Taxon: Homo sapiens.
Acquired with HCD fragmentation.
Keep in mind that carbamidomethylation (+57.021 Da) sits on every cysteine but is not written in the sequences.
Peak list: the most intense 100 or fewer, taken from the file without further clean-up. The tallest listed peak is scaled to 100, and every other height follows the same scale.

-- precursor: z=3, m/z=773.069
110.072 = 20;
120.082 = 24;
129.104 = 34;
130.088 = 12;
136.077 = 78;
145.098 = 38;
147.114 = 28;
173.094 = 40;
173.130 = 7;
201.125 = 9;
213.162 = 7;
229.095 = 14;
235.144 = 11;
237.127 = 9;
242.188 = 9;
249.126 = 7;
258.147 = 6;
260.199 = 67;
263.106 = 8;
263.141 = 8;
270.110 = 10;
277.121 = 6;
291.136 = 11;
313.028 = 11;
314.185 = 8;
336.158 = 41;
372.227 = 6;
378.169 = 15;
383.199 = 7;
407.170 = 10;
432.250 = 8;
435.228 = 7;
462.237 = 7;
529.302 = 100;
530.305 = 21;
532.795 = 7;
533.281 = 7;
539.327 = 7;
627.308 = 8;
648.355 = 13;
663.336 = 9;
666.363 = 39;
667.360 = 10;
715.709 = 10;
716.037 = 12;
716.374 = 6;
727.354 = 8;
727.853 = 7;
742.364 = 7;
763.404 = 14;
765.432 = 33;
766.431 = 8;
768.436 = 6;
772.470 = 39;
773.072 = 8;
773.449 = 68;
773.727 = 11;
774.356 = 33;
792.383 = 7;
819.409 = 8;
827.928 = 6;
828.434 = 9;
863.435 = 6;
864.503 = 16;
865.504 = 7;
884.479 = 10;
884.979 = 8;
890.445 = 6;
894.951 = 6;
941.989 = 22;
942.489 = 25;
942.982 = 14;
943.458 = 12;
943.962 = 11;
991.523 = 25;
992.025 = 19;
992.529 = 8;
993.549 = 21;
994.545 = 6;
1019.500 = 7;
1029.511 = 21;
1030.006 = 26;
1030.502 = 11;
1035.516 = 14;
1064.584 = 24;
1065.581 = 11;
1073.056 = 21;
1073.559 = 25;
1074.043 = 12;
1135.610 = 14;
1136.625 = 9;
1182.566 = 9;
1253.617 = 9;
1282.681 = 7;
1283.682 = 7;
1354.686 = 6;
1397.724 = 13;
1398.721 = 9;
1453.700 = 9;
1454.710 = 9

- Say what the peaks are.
  147.11 y1
260.20 y2
432.25 y4
529.30 y5
666.36 y6
765.43 y7
864.50 y8
993.55 y9
1064.58 y10
532.80 y10 2+
1135.61 y11
1282.68 y12
1397.72 y13
763.40 y14 2+
827.93 y15 2+
884.48 y16 2+
941.99 y17 2+
991.52 y18 2+
1073.06 y19 2+
715.71 y19 3+
173.09 b2
336.16 b3
435.23 b4
663.34 b6
792.38 b7
1035.52 b9
1182.57 b10
1253.62 b11
627.31 b11 2+
1453.70 b13
727.35 b13 2+
894.95 b16 2+
1029.51 b19 2+
129.10 y1-H2O
130.09 y1-NH3
242.19 y2-H2O
648.36 y6-H2O
819.41 y15-NH3 2+
145.10 a2
773.07 precursor 3+
235.14 internal YV-CO
258.15 internal EK
263.11 internal DF
263.14 internal YV
270.11 internal PGD
378.17 internal YVD
383.20 internal PGDL
407.17 internal HPGD
462.24 internal KDFA
110.07 immonium H
120.08 immonium F
136.08 immonium Y
530.31 y5 M+1
716.04 y19 3+ M+1
716.37 y19 3+ M+2
727.85 b13 2+ M+1
766.43 y7 M+1
828.43 y15 2+ M+1
865.50 y8 M+1
884.98 y16 2+ M+1
942.49 y17 2+ M+1
992.03 y18 2+ M+1
992.53 y18 2+ M+2
994.55 y9 M+1
1030.01 b19 2+ M+1
1030.50 b19 2+ M+2
1065.58 y10 M+1
1073.56 y19 2+ M+1
1283.68 y12 M+1
1398.72 y13 M+1
1454.71 b13 M+1

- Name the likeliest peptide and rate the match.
  TAYVDLEKDFAAEVVHPGDLK
Estimated confidence: confident